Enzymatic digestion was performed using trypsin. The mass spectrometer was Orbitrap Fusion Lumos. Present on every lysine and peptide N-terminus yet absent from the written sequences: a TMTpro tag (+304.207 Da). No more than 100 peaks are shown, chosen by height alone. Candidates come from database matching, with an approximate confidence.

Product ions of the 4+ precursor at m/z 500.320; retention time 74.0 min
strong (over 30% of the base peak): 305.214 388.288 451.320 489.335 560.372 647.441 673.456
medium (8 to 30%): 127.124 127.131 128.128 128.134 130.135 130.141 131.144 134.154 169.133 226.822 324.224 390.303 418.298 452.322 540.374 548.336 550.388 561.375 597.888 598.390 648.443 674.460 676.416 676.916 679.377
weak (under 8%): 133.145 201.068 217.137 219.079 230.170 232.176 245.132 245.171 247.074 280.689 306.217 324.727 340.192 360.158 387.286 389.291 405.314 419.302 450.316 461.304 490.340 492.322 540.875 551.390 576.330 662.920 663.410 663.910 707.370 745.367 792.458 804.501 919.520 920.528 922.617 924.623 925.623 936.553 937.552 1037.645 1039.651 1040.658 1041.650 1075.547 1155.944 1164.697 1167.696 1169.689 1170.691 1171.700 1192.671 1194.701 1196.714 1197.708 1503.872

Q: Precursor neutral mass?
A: 1997.251 Da, i.e. (m/z − 1.00728) × 4.

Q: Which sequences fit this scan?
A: IAALMDKPVK (confidence 0.99)

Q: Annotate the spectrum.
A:
- 451.32: y1
- 550.39: y2
- 647.44: y3
- 324.22: y3²⁺
- 540.37: y4²⁺
- 597.89: y5²⁺
- 663.41: y6²⁺
- 418.30: b1
- 489.34: b2
- 560.37: b3
- 673.46: b4
- 804.50: b5
- 919.52: b6
- 676.42: b7²⁺
- 390.30: a1
- 217.14: internal LM-CO
- 219.08: internal MD-CO
- 245.13: internal LM
- 247.07: internal MD
- 360.16: internal LMD
- 548.34: internal DK
- 679.38: internal MDK
- 792.46: internal LMDK
- 305.21: cleaved tag
- 127.12: reporter
- 127.13: reporter
- 128.13: reporter
- 128.13: reporter
- 130.14: reporter
- 130.14: reporter
- 131.14: reporter
- 133.15: reporter
- 134.15: reporter
- 306.22: cleaved tag 13C
- 324.73: y3²⁺ 13C
- 419.30: b1 13C
- 452.32: y1 13C
- 490.34: b2 13C
- 540.88: y4²⁺ 13C
- 551.39: y2 13C
- 561.38: b3 13C
- 598.39: y5²⁺ 13C
- 648.44: y3 13C
- 663.91: y6²⁺ 13C
- 674.46: b4 13C
- 676.92: b7²⁺ 13C
- 920.53: b6 13C

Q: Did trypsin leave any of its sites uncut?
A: Zero.

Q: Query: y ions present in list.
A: y1, y2, y3, y4, y5 and y6.

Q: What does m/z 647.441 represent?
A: At m/z 647.441 the ion is y3, which denotes the last 3 residues (PVK), charge 1+.

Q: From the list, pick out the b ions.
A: b1, b2, b3, b4, b5, b6 and b7.